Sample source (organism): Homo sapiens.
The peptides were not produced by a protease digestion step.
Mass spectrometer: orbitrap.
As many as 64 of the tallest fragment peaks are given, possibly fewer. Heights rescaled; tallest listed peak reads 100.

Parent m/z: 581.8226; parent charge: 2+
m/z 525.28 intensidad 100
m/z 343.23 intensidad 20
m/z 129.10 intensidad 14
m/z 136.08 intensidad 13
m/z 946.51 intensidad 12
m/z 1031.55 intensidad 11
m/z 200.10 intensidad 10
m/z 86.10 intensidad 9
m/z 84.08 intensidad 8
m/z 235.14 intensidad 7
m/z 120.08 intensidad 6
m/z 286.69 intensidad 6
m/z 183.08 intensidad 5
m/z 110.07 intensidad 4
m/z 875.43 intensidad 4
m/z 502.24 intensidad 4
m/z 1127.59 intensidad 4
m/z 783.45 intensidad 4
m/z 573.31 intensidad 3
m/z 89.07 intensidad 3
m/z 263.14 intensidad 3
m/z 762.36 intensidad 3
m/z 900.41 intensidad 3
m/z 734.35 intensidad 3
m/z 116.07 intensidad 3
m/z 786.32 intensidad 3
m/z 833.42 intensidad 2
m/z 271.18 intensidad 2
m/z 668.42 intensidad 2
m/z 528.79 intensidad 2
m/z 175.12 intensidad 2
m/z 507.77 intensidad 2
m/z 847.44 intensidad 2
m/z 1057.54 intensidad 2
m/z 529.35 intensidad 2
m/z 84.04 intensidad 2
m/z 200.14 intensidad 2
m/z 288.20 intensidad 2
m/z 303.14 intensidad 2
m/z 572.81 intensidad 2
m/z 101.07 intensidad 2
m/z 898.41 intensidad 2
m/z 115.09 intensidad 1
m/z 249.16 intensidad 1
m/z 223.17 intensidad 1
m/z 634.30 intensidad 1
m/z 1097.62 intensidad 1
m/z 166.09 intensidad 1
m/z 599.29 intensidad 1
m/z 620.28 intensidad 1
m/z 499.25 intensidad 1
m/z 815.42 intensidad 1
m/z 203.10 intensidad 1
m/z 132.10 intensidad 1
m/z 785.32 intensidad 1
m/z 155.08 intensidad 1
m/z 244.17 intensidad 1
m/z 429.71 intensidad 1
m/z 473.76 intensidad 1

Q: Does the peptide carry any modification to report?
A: The answer is no.

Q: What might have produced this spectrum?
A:
* AQYDRQIRL	99%

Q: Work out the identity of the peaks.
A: 84.04: Q-NH3 immonium; 86.10: L/I immonium; 101.07: Q immonium; 132.10: y1; 136.08: Y immonium; 183.08: b2-NH3; 200.10: b2; 271.18: y2-NH3; 288.20: y2; 343.23: y5^2; 429.71: b7-NH3^2; 473.76: y7-NH3^2; 507.77: b8-NH3^2; 529.35: y4; 572.81: precursor-H2O^2; 573.31: precursor-NH3^2; 634.30: b5; 668.42: y5-NH3; 762.36: b6; 783.45: y6-NH3; 847.44: a7; 875.43: b7; 946.51: y7-NH3; 1031.55: b8

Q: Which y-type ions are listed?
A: y1, y2, y4 and y5.

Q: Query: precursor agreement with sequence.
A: Compared with the calculated m/z (581.8200), the error amounts to +4.5 ppm.

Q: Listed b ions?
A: b2, b5, b6, b7 and b8.